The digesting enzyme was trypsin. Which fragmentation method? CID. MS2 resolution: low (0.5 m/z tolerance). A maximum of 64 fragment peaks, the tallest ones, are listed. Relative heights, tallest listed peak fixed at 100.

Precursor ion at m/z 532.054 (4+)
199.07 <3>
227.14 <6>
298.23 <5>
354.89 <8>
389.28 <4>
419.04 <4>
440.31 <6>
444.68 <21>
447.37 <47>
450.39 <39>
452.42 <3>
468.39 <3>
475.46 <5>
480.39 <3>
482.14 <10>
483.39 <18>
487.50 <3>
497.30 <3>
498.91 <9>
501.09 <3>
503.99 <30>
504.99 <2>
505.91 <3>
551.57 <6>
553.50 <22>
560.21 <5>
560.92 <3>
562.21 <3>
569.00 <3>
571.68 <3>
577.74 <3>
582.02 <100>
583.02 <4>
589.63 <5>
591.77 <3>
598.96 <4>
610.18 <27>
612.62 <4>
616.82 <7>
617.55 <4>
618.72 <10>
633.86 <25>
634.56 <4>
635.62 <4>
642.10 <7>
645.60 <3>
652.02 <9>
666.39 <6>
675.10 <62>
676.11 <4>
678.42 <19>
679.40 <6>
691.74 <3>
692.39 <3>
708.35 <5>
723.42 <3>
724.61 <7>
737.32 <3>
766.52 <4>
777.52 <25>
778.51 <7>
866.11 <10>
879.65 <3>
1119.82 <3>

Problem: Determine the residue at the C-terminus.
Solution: Residue: lysine (K).

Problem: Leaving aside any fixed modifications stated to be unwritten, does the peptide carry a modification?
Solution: No, nothing to report.

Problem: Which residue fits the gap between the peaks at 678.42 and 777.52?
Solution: Gap of 99.10 observed, consistent with residue mass 99.07 for valine (V).

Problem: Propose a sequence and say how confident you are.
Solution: LLAPPGEVWGVLGQPPNRPK
Certainty: near certain
Next best: none

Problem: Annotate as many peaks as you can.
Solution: 708.35 (y6) | 447.37 (y8^2) | 503.99 (y9^2) | 553.50 (y10^2) | 582.02 (y11^2) | 675.10 (y12^2) | 450.39 (y12^3) | 724.61 (y13^2) | 483.39 (y13^3) | 866.11 (y16^2) | 610.18 (y17^3) | 633.86 (y18^3) | 298.23 (b3) | 678.42 (b7) | 777.52 (b8) | 1119.82 (b11) | 497.30 (y4-17) | 679.40 (b7 M+1) | 778.51 (b8 M+1)

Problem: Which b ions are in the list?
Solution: b3, b7, b8 and b11.

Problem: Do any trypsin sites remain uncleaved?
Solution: It has none.